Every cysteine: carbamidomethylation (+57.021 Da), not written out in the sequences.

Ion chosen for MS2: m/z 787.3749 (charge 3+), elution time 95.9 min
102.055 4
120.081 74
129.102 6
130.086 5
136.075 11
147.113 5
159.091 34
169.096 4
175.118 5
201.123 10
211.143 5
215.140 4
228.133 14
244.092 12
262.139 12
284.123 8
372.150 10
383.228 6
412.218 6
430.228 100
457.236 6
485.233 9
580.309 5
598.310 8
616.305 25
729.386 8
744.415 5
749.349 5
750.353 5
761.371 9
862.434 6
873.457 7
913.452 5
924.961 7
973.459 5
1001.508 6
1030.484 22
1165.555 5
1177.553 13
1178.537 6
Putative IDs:
- AGDQILYTSSFFGDELWPADK (0.99)
PTMs: none
Molecular formula: C109H154N24O35
Theoretical neutral mass: 2359.1008 Da
Error: +0.9 ppm
Backbone bonds with an ion: 14 of 20
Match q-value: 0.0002
Protein: Rubredoxin-like domain-containing protein (AXG93_1793s1390, A0A176WIP9)
Residues: 115-135
Precursor neutral mass: 2359.103 Da
Order not fixed by the main ion series: A1-D3, S9-F11, D14-E15, P18-A19
Explained peaks:
102.055 4 immonium E
120.081 74 immonium F
129.102 6 y(1)-H2O
130.086 5 y(1)-NH3
136.075 11 immonium Y
147.113 5 y(1)
159.091 34 immonium W
169.096 4 int. PA
175.118 5 ?
201.123 10 ?
211.143 5 ?
215.140 4 ?
228.133 14 ?
244.092 12 b(3)
262.139 12 y(2)
284.123 8 int. PAD
372.150 10 b(4)
383.228 6 ?
412.218 6 y(4)-H2O
430.228 100 y(4)
457.236 6 a(5)
485.233 9 b(5)
580.309 5 b(6)-H2O
598.310 8 b(6)
616.305 25 y(5)
729.386 8 y(6)
744.415 5 ?
749.349 5 ?
750.353 5 ?
761.371 9 b(7)
862.434 6 b(8)
873.457 7 ?
913.452 5 ?
924.961 7 ?
973.459 5 y(8)
1001.508 6 ?
1030.484 22 y(9)
1165.555 5 b(11)-H2O
1177.553 13 y(10)
1178.537 6 ?

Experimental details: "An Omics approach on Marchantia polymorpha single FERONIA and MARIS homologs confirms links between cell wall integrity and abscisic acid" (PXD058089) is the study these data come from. The biological source of the sample is Marchantia polymorpha. Sample details: run type: fraction series; material: thallus with rhizoids; pooled conditions: Tak-1, Tak-2, Mpfer-1, Mpmri-1; extract: strong cation exchange fractionation; fraction: SCX fraction 6. Proteins were digested with trypsin. MS/MS on Q Exactive Plus, fragmentation by HCD.